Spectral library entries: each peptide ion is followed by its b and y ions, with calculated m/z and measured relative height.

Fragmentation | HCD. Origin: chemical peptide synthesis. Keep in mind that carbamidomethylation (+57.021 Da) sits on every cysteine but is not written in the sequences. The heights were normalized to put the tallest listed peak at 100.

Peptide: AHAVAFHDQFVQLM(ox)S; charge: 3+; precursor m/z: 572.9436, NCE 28
106.050	4	y1
209.103	25	b2
253.085	25	y2
280.140	9	b3
366.169	6	y3
367.690	1	b7++
379.209	4	b4
425.204	3	b8++
450.246	3	b5
489.233	16	b9++
562.767	58	b10++
597.314	2	b6
612.301	55	b11++
676.331	100	b12++
732.873	20	b13++
734.373	1	b7
977.459	2	b9
1124.527	3	b10
1223.596	6	b11
1351.654	2	b12

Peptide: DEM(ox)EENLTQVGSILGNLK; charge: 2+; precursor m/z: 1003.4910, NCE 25
147.113	6	y1
245.077	2	b2
260.197	10	y2
374.240	6	y3
392.112	12	b3
431.261	43	y4
521.155	15	b4
544.345	37	y5
650.197	19	b5
657.429	10	y6
744.461	14	y7
764.240	13	b6
801.483	100	y8
877.324	50	b7
881.456	13	y16++
900.551	48	y9
945.977	2	y17++
978.372	16	b8
1028.610	35	y10
1106.431	10	b9
1129.658	64	y11
1205.499	23	b10
1242.742	15	y12
1262.521	2	b11
1349.553	1	b12
1356.785	15	y13
1485.827	3	y14
1614.870	1	y15

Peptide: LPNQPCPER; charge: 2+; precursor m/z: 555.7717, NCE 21
175.119	5	y1
211.144	8	b2
325.187	5	b3
329.652	1	y5++
401.214	8	y3
450.703	13	y7++
453.246	40	b4
499.230	100	y8++
550.298	3	b5
561.245	3	y4
658.298	72	y5
710.329	4	b6
786.356	7	y6
900.399	17	y7
936.424	4	b8
997.452	3	y8

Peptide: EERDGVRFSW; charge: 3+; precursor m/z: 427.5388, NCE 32
205.097	63	y1
259.092	2	b2
292.129	27	y2
415.194	12	b3
421.709	73	b7++
495.244	24	b8++
511.762	29	y8++
538.760	100	b9++
576.283	63	y9++
587.242	20	b5
595.299	65	y4
686.310	18	b6
694.367	6	y5
751.389	8	y6

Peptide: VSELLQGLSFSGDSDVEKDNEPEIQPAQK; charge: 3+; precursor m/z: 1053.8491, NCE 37
147.113	4	y1
187.108	12	b2
275.171	12	y2
316.150	27	b3
346.208	12	y3
429.234	13	b4
443.261	100	y4
542.318	2	b5
571.320	7	y5
684.404	4	y6
727.398	2	b7
763.378	1	y13++
910.499	20	y8
913.942	1	y16++
1039.542	2	y9
1153.585	4	y10
1160.532	2	y21++
1245.585	2	y23++
1268.612	3	y11
1396.707	3	y12
1525.749	3	y13